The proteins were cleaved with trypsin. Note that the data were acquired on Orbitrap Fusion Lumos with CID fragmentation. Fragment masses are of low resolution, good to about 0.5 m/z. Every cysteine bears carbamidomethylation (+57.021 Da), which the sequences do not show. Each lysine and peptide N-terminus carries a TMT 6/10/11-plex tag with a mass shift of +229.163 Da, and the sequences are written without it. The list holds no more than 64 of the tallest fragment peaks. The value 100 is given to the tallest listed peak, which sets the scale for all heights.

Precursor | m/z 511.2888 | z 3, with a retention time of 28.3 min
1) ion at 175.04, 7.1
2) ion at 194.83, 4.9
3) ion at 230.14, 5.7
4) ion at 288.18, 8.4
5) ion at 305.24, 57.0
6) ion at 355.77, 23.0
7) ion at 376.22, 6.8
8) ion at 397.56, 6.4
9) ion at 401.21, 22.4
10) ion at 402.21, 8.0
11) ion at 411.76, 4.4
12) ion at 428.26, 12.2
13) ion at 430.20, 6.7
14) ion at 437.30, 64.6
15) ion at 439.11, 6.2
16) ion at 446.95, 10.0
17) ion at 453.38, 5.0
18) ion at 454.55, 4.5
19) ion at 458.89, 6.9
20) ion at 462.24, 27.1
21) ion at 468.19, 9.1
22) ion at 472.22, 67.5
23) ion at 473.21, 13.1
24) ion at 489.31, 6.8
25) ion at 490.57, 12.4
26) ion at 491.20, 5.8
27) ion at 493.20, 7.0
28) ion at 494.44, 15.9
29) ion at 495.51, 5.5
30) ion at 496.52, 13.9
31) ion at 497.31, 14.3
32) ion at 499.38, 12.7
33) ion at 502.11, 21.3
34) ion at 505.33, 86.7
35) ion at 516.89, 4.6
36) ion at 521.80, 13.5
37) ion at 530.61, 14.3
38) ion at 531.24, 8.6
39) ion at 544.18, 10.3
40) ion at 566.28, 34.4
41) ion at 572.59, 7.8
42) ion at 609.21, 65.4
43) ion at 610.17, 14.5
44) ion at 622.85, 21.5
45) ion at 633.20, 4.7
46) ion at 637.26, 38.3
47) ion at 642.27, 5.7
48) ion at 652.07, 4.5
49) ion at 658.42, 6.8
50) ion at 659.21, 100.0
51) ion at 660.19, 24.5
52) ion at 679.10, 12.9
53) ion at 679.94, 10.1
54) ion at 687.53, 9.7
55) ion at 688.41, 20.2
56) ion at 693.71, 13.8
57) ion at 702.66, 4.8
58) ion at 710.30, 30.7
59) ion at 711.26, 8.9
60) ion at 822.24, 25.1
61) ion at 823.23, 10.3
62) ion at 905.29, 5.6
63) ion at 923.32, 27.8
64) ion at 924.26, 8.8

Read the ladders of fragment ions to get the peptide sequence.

Neutral mass 1530.845 Da (precursor m/z 511.2888, 3+).

With water plus a proton (19.018) as the starting point, the y ladder from the C-terminus reads:
y1 175.04: +156.02 = R
y2 288.18: +113.14 = L/I
y3 401.21: +113.03 = L/I
y4 472.22: +71.01 = A
y5 609.21: +136.99 = H
y6 710.30: +101.09 = T
Subtract the last y ion from the whole peptide (MH+): 821.55 = a gap that this step does not resolve

b ions read from the N-terminal end; the starting point is a proton (1.007):
b2 430.20: +429.19 = a gap (could be A + E, or L/I + S, or T + V, after taking off the terminal +229.16, in either order)
b3 544.18: +113.98 = N
b4 659.21: +115.03 = D
b5 822.24: +163.03 = Y
b6 923.32: +101.08 = T

Reading, N- to C-terminus: [429.19]NDYTHALLR (unresolved stretches are given as masses). Any L could be I.

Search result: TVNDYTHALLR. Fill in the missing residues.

429.19: [+229.1629]-TV, 429.279 by calculation
Calculated mass 1530.836 Da; observed 1530.845 Da.

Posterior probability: 0.99
Identified fragments:
| m/z | ion |
|---|---|
| 175.04 | y1 +R |
| 288.18 | y2 +L |
| 401.21 | y3 +L |
| 472.22 | y4 +A |
| 609.21 | y5 +H |
| 305.24 | y5^2 |
| 710.30 | y6 +T |
| 355.77 | y6^2 |
| 437.30 | y7^2 +Y |
| 430.20 | b2 +TV |
| 544.18 | b3 +N |
| 659.21 | b4 +D |
| 822.24 | b5 +Y |
| 411.76 | b5^2 |
| 923.32 | b6 +T |
| 462.24 | b6^2 |
| 530.61 | b7^2 +H |
| 566.28 | b8^2 +A |
| 622.85 | b9^2 +L |
| 679.10 | b10^2 +L |
| 428.26 | y7-H2O^2 |
| 642.27 | b4-NH3 |
| 905.29 | b6-H2O |
| 521.80 | b7-H2O^2 |
| 505.33 | prec-H2O^3 |
| 473.21 | y4 M+1 |
| 610.17 | y5 M+1 |
| 660.19 | b4 M+1 |
| 711.26 | y6 M+1 |
| 823.23 | b5 M+1 |
| 924.26 | b6 M+1 |